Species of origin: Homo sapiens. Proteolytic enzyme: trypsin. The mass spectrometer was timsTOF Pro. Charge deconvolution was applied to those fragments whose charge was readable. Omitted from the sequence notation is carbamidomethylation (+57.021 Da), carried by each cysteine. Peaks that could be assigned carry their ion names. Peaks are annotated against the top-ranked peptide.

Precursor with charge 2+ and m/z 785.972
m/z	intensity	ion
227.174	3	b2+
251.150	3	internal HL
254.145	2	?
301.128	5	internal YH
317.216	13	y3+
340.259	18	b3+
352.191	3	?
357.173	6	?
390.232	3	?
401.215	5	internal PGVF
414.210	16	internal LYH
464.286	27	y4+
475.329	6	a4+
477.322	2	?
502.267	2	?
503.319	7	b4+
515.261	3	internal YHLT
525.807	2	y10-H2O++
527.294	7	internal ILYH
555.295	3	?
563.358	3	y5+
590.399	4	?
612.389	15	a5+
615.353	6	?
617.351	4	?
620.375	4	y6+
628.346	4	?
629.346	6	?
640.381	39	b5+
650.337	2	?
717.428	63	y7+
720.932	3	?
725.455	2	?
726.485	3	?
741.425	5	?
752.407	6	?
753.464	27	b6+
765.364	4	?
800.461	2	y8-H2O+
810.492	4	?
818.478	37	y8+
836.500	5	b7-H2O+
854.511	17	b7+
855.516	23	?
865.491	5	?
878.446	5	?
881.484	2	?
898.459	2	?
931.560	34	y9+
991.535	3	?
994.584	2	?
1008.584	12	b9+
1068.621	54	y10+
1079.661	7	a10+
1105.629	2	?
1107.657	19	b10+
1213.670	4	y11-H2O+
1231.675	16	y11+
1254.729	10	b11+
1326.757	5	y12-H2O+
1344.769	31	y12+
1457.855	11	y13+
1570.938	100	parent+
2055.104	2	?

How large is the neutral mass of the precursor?
A neutral mass of 1569.929 Da follows from (m/z − 1.00728) × 2.

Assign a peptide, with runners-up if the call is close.
IILYHLTPGVFIGK
Match confidence: secure

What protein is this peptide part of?
Periostin (POSTN, Q15063), residues 562 to 575.

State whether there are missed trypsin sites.
Count: 0.

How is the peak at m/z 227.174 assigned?
The ion observed at m/z 227.174 is b2+. It represents the first 2 residues (II), charge 1+.